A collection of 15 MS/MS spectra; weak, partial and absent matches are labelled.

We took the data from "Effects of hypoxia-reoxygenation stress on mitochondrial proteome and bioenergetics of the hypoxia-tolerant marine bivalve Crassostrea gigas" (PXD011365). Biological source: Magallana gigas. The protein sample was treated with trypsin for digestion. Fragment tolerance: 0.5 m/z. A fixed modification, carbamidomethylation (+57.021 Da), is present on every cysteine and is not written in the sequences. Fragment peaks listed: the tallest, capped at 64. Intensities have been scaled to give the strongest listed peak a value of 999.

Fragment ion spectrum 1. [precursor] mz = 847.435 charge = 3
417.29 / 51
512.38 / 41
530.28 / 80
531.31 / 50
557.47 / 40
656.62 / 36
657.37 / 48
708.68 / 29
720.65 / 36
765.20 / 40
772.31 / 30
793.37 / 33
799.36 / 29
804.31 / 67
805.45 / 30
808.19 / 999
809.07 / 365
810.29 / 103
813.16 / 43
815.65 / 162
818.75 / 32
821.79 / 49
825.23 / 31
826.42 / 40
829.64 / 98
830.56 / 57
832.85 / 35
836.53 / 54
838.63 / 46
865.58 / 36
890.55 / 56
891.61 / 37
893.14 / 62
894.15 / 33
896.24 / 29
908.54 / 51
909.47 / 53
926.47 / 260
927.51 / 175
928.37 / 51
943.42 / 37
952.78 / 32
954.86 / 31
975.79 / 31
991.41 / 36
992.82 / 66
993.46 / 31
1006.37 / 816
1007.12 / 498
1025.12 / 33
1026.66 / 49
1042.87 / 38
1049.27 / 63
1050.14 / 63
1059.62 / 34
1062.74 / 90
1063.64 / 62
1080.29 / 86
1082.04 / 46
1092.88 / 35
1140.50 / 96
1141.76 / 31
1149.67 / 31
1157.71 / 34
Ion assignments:
- 557.47: y5
- 808.19: y14++
- 893.14: y16++
- 1006.37: y18++
- 1062.74: y19++
- 417.29: b4
- 530.28: b5
- 926.47: b9
- 1140.50: b21-H2O++ or b21-NH3++
- 927.51: b9 iso1
Best match: SSIEIPEGIPEGESCIWVISLPK
P(correct): 90%

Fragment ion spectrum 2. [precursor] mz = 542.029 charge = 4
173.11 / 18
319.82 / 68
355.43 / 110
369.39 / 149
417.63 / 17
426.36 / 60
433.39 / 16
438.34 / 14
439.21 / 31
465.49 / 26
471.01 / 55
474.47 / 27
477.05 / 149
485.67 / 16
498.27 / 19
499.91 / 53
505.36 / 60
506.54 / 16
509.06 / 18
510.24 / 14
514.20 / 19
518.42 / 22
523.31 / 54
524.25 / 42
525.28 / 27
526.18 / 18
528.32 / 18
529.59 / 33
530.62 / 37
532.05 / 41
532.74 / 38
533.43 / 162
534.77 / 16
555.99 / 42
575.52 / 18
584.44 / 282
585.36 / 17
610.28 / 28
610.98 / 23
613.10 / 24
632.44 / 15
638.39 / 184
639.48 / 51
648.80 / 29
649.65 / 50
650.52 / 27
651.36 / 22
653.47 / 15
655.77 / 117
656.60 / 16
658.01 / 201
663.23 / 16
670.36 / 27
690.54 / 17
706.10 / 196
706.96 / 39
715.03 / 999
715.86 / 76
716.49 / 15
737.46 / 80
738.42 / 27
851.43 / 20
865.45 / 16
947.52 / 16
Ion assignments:
- 658.01: y11++
- 715.03: y12++
- 477.05: y12+++
- 655.77: y17+++
- 638.39: b6
- 319.82: b6++
- 737.46: b7
- 369.39: b7++
- 706.10: y12-H2O++
- 523.31: b5-H2O
- 639.48: b6 iso1
- 738.42: b7 iso1
Best match: SIKPDPVNLGTFDFDTSRR
P(correct): 70%
Lower-ranked matches: VVRYYGSTEIQTIQHNEK - 15%

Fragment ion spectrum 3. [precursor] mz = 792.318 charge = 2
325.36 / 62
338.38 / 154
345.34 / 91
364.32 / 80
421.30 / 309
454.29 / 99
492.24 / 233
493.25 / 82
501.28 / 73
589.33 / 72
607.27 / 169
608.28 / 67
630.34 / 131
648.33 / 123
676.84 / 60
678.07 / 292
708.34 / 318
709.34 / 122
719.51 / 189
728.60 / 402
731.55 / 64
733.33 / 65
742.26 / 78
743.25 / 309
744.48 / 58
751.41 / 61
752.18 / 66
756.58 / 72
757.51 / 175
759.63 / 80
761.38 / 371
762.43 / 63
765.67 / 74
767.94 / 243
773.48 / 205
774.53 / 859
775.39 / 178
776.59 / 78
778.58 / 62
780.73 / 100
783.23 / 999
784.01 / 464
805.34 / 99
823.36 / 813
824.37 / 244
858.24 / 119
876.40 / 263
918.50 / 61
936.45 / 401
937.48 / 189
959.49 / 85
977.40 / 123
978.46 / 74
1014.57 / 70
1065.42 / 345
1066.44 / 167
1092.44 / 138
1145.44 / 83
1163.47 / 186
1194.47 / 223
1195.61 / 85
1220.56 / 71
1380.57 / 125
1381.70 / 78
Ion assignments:
- 364.32: y3
- 421.30: y4
- 492.24: y5
- 607.27: y6
- 708.34: y7
- 823.36: y8
- 936.45: y9
- 1065.42: y10
- 1194.47: y11
- 678.07: y12++
- 728.60: y13++
- 648.33: b6
- 761.38: b7
- 876.40: b8
- 977.40: b9
- 1092.44: b10
- 1163.47: b11
- 1220.56: b12
- 1380.57: b13
- 805.34: y8-H2O
- 918.50: y9-H2O
- 719.51: y13-H2O++
- 501.28: b5-H2O
- 630.34: b6-H2O
- 743.25: b7-H2O
- 959.49: b9-H2O
- 1145.44: b11-H2O
- 733.33: a7
- 783.23: parent-H2O++
- 493.25: y5 iso1
- 608.28: y6 iso1
- 709.34: y7 iso1
- 762.43: b7 iso1
- 824.37: y8 iso1
- 937.48: y9 iso1
- 978.46: b9 iso1
- 1066.44: y10 iso1
- 1195.61: y11 iso1
- 1381.70: b13 iso1
Best match: GATCEELDTDAGCGK
P(correct): 99%

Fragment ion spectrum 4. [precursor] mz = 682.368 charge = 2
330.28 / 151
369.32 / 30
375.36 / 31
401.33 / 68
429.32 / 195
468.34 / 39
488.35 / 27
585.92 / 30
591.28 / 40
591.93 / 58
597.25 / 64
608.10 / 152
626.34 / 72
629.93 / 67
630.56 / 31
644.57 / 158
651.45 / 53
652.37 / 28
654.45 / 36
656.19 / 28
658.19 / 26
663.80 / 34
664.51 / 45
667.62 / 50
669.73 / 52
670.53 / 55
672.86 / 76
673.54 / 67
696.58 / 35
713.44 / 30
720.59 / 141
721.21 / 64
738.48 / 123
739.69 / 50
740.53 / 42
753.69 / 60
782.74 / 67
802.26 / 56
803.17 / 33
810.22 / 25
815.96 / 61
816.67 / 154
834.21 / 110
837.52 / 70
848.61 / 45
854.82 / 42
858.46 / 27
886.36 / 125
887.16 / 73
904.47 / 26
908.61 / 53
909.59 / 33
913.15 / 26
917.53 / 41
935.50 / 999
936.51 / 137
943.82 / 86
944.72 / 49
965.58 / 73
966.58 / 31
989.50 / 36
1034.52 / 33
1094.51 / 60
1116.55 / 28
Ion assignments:
- 935.50: y8
- 1034.52: y9
- 330.28: b3
- 429.32: b4
- 597.25: b6
- 904.47: b8
- 917.53: y8-H2O
- 886.36: b8-H2O
- 401.33: a4
- 936.51: y8 iso1
Best match: TDLVPAFCSLLK
P(correct): 90%

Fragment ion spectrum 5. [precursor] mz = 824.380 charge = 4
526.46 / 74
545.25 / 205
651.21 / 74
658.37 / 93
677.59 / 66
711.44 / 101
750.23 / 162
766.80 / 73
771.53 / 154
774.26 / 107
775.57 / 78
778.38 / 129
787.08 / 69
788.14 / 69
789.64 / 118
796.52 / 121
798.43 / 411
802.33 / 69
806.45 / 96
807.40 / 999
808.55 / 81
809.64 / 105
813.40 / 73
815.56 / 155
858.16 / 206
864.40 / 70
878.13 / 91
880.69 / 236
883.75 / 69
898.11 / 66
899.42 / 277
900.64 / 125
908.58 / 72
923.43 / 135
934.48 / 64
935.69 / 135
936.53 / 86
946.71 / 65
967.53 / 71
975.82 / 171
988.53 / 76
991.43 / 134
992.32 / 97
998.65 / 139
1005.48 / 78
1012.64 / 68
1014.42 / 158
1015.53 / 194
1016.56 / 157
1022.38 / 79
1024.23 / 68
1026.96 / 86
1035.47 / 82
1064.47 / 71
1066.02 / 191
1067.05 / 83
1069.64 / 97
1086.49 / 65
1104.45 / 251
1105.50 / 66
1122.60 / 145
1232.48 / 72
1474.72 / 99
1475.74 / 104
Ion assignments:
- 991.43: y8
- 1104.45: y9
- 878.13: y14++
- 935.69: y15++
- 1015.53: y16++
- 677.59: y16+++
- 1066.02: y17++
- 1122.60: y18++
- 975.82: y24+++
- 526.46: b10++
- 1022.38: b18++
- 992.32: y8 iso1
- 1105.50: y9 iso1
Best match: [+42.0106]-AAADGKHENDLTCDLCDDFLAFQEQLKK
P(correct): 90%

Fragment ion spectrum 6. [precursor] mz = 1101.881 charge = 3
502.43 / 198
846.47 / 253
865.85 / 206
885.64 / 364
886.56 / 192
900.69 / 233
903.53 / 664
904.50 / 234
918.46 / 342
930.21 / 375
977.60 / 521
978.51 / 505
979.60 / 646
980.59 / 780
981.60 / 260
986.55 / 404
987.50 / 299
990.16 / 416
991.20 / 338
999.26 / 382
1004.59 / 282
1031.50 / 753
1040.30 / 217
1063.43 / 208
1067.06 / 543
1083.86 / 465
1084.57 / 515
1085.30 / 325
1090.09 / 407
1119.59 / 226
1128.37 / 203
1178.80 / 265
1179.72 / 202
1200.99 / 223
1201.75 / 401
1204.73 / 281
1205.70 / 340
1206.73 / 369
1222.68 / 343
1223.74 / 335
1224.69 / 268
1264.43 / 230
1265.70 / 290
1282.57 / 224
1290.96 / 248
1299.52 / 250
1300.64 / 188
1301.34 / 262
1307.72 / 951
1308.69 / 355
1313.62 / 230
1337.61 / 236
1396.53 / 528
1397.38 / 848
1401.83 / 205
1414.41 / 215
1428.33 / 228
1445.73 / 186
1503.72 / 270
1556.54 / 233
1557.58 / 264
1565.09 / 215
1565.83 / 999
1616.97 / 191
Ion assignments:
- 502.43: y4
- 846.47: y7
- 903.53: y8
- 1004.59: y9
- 1119.59: y10
- 1282.57: y11
- 1445.73: y12
- 999.26: y17++
- 1063.43: y18++
- 918.46: b8
- 1031.50: b9
- 1178.80: b10
- 1307.72: b11
- 1503.72: b13
- 1616.97: b14
- 865.85: b15++
- 930.21: b16++
- 1200.99: b20++
- 1337.61: b23++
- 1401.83: b24++
- 1565.09: b27++
- 1556.54: b27-H2O++ or y13-H2O
- 904.50: y8 iso1
- 1179.72: b10 iso1
- 1308.69: b11 iso1
Best match: IGLEEFTQIFEPVLLEYYDTGNTEEVVR
P(correct): 90%

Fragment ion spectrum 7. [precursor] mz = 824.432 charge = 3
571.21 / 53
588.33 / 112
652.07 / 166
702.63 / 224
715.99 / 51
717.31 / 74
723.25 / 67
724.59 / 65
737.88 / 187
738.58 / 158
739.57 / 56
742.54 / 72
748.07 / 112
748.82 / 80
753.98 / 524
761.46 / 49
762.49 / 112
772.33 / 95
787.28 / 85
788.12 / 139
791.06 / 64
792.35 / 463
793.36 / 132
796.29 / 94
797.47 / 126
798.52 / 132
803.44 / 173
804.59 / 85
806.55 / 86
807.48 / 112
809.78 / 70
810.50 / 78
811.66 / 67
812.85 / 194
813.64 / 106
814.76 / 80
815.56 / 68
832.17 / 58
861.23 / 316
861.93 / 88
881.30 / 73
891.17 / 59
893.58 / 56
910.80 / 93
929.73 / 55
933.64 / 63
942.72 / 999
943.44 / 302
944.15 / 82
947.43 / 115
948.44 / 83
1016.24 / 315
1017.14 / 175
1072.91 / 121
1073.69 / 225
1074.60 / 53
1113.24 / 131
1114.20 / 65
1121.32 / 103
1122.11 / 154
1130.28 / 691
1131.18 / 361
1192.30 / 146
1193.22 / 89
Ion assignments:
- 652.07: y11++
- 702.63: y12++
- 737.88: y13++
- 861.23: y15++
- 942.72: y16++
- 1016.24: y17++
- 1072.91: y18++
- 1130.28: y19++
- 753.98: y19+++
- 588.33: b5
- 748.07: b13++
- 797.47: y7-NH3
- 571.21: b5-NH3
- 881.30: b7-NH3
Best match: VINNFYM[+15.9949]VATPEVYITKPVEK
P(correct): 99%

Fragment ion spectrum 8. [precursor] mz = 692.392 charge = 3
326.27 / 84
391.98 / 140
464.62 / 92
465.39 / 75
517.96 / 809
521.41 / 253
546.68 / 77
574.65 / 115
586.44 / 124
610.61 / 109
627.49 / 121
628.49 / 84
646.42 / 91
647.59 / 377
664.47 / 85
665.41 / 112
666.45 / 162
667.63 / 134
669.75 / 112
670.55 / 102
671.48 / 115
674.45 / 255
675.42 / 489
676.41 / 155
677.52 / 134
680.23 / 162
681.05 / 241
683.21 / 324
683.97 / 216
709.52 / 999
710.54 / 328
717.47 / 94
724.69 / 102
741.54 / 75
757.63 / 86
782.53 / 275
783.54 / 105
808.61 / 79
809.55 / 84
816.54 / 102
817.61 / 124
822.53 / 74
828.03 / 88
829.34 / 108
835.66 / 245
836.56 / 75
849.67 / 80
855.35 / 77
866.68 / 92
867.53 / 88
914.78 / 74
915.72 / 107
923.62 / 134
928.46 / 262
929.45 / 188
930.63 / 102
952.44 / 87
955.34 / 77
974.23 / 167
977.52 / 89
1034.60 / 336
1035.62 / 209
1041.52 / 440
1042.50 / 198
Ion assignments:
- 709.52: y7
- 822.53: y8
- 1034.60: y10
- 517.96: y10++
- 574.65: y11++
- 586.44: b5
- 829.34: b7
- 928.46: b8
- 1041.52: b9
- 521.41: b9++
- 627.49: b11++
- 816.54: b15++
- 710.54: y7 iso1
- 929.45: b8 iso1
- 1035.62: y10 iso1
- 1042.50: b9 iso1
Best match: MVQQVQDVLPDIPAPAILK
P(correct): 90%

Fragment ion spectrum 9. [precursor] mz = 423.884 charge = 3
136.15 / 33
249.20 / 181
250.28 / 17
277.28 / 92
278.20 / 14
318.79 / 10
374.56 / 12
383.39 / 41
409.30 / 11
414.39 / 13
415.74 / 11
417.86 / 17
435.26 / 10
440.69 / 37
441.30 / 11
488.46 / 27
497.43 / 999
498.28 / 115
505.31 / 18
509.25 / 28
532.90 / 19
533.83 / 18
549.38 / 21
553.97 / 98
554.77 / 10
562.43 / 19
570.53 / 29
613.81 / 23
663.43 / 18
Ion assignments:
- 383.39: y6++
- 440.69: y7++
- 497.43: y8++
- 553.97: y9++
- 277.28: b2
- 488.46: y8-H2O++
- 249.20: a2
Best match: YLIDEETMKK
P(correct): 99%

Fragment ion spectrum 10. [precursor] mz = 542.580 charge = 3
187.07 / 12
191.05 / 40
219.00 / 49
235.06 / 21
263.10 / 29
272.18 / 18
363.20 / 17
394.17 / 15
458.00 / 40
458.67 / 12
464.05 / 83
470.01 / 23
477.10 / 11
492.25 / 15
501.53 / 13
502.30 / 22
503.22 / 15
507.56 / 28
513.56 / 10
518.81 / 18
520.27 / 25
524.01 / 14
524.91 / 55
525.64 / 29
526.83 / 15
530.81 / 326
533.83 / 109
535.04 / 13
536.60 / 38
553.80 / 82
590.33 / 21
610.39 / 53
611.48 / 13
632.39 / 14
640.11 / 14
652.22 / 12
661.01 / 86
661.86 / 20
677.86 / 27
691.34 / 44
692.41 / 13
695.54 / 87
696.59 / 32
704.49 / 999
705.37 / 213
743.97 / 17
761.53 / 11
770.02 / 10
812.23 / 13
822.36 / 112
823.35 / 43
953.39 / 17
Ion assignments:
- 553.80: y9++
- 610.39: y10++
- 661.01: y11++
- 704.49: y12++
- 470.01: y12+++
- 219.00: b2
- 520.27: b5
- 695.54: y12-H2O++
- 464.05: y12-H2O+++
- 191.05: a2
- 536.60: parent-H2O+++
Best match: SMSTLNEKENEMGR
P(correct): 99%

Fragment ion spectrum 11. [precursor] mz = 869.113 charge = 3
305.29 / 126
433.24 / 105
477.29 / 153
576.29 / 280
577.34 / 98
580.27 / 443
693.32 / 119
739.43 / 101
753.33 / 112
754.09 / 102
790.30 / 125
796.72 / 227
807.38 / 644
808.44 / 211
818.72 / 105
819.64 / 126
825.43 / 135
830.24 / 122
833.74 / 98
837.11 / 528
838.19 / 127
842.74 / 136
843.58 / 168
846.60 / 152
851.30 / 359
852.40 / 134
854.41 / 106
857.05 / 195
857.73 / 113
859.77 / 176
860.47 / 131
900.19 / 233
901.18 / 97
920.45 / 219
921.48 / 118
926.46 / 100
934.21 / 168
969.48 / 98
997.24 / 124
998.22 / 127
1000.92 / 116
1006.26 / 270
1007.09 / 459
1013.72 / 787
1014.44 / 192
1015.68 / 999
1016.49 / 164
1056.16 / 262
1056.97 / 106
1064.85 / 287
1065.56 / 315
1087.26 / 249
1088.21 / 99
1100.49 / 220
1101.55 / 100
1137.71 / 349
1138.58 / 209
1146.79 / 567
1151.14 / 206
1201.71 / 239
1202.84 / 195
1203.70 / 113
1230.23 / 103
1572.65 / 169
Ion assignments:
- 433.24: y4
- 580.27: y5
- 693.32: y6
- 807.38: y7
- 920.45: y8
- 753.33: y13++
- 934.21: y16++
- 1015.68: y17++
- 1064.85: y18++
- 1146.79: y19++
- 477.29: b4
- 576.29: b5
- 739.43: b6
- 854.41: b7
- 969.48: b8
- 1100.49: b9
- 1572.65: b13
- 843.58: b14++
- 900.19: b15++
- 1013.72: b17++
- 1087.26: b18++
- 1151.14: b19++
- 1201.71: b20++
- 1230.23: b21++
- 1056.16: y18-H2O++
- 1137.71: y19-H2O++
- 577.34: b5 iso1
- 808.44: y7 iso1
- 921.48: y8 iso1
- 1101.55: b9 iso1
Best match: SLLYVYDDMPLFDLLNIFQTGK
P(correct): 99%

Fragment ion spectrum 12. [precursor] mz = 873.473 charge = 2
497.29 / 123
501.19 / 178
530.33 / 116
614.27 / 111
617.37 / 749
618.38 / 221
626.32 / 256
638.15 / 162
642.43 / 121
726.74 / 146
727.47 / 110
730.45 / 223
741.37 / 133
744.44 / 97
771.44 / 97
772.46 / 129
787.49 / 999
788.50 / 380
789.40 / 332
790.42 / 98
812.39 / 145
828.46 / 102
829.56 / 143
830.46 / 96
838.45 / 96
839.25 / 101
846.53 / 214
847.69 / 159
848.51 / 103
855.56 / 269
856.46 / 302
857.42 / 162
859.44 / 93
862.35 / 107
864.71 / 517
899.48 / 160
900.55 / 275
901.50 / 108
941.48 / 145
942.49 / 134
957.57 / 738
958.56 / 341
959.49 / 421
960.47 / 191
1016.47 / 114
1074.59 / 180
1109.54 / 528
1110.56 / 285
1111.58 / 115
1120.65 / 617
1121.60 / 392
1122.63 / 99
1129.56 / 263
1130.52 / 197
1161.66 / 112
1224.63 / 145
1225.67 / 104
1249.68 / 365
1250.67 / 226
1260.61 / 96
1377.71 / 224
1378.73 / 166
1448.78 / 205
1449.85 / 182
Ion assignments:
- 530.33: y4
- 617.37: y5
- 730.45: y6
- 787.49: y7
- 900.55: y8
- 957.57: y9
- 1120.65: y10
- 1249.68: y11
- 1377.71: y12
- 1448.78: y13
- 497.29: b5
- 626.32: b6
- 846.53: b8
- 959.49: b9
- 1016.47: b10
- 1129.56: b11
- 771.44: b7-H2O
- 828.46: b8-H2O
- 941.48: b9-H2O
- 772.46: b7-NH3 or y14-H2O++
- 864.71: parent-H2O++
- 618.38: y5 iso1
- 788.50: y7 iso1
- 901.50: y8 iso1
- 958.56: y9 iso1
- 960.47: b9 iso1
- 1121.60: y10 iso1
- 1130.52: b11 iso1
- 1250.67: y11 iso1
- 1378.73: y12 iso1
- 1449.85: y13 iso1
Best match: SPIAQEYGLGISLLER
P(correct): 99%

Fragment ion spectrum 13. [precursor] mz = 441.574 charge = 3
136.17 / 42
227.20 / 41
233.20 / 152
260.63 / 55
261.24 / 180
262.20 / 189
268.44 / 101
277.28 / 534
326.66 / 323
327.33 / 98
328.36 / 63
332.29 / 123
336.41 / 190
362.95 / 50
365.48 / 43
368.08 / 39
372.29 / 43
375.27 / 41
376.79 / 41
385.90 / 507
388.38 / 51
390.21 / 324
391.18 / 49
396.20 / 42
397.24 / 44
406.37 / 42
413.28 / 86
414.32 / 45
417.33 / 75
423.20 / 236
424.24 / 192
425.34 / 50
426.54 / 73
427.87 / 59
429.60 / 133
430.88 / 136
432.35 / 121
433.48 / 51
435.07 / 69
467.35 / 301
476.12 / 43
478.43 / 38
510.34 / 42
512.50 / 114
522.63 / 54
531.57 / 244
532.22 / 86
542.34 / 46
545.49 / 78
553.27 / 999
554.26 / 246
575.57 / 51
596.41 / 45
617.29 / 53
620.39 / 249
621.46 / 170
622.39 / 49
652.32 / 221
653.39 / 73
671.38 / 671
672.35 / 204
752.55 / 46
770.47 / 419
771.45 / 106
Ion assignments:
- 262.20: y2
- 390.21: y3
- 553.27: y4
- 277.28: y4++
- 652.32: y5
- 326.66: y5++
- 532.22: y9++
- 261.24: b2
- 332.29: b3
- 542.34: b5
- 671.38: b6
- 336.41: b6++
- 770.47: b7
- 385.90: b7++
- 467.35: b8++
- 372.29: y3-H2O
- 430.88: y7-H2O++
- 233.20: a2
- 417.33: a4
- 136.17: immonium Y
- 554.26: y4 iso1
- 672.35: b6 iso1
- 771.45: b7 iso1
Best match: IFALPEVYQSR
P(correct): 99%

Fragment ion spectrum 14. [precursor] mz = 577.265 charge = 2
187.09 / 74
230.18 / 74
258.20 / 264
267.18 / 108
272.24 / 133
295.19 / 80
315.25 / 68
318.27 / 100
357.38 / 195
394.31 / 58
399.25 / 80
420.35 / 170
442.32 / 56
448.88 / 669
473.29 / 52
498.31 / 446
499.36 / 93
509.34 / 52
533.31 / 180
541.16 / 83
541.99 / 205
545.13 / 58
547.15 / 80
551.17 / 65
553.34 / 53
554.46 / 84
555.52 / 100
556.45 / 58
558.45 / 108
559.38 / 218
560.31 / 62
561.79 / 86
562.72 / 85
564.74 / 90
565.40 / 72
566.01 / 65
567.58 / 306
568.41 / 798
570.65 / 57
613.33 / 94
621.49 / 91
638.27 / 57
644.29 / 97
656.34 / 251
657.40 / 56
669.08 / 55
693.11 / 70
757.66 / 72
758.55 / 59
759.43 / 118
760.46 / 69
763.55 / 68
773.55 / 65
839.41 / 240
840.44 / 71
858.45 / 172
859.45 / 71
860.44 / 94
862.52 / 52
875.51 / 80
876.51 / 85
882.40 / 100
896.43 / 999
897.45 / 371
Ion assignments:
- 272.24: y2
- 498.31: y4
- 613.33: y5
- 839.41: y7
- 420.35: y7++
- 896.43: y8
- 448.88: y8++
- 541.99: y9++
- 258.20: b2
- 315.25: b3
- 541.16: b5
- 656.34: b6
- 882.40: b8
- 394.31: b4-H2O
- 638.27: b6-H2O
- 230.18: a2
- 568.41: parent-H2O++
- 499.36: y4 iso1
- 657.40: b6 iso1
- 840.44: y7 iso1
- 897.45: y8 iso1
Best match: AWGPEDPEPR
P(correct): 99%

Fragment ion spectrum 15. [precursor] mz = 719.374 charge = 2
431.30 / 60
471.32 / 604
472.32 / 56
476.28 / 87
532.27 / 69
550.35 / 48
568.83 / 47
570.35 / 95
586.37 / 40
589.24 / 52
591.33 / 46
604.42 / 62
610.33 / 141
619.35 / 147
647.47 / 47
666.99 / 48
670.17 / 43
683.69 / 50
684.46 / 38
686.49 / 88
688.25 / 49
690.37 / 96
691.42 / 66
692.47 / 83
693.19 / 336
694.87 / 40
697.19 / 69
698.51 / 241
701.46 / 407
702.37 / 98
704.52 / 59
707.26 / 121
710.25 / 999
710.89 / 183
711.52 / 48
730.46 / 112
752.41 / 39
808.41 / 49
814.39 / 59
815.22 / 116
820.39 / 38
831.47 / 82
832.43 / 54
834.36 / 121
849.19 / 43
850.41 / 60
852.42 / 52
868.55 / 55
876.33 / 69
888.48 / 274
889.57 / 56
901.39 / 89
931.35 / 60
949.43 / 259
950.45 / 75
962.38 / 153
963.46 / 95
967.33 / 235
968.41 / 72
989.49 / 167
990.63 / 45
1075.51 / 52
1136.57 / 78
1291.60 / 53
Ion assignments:
- 471.32: y4
- 570.35: y5
- 730.46: y6
- 831.47: y7
- 888.48: y8
- 989.49: y9
- 1136.57: y10
- 568.83: y10++
- 619.35: y11++
- 550.35: b5
- 967.33: b9
- 1291.60: b12
- 814.39: y7-NH3
- 610.33: y11-H2O++
- 431.30: b4-H2O
- 532.27: b5-H2O
- 589.24: b6-H2O
- 690.37: b7-H2O
- 850.41: b8-H2O
- 949.43: b9-H2O
- 710.25: parent-H2O++
- 472.32: y4 iso1
- 832.43: y7 iso1
- 889.57: y8 iso1
- 950.45: b9-H2O iso1
- 968.41: b9 iso1
- 990.63: y9 iso1
Best match: SLTFTGTCVPNLK
P(correct): 99%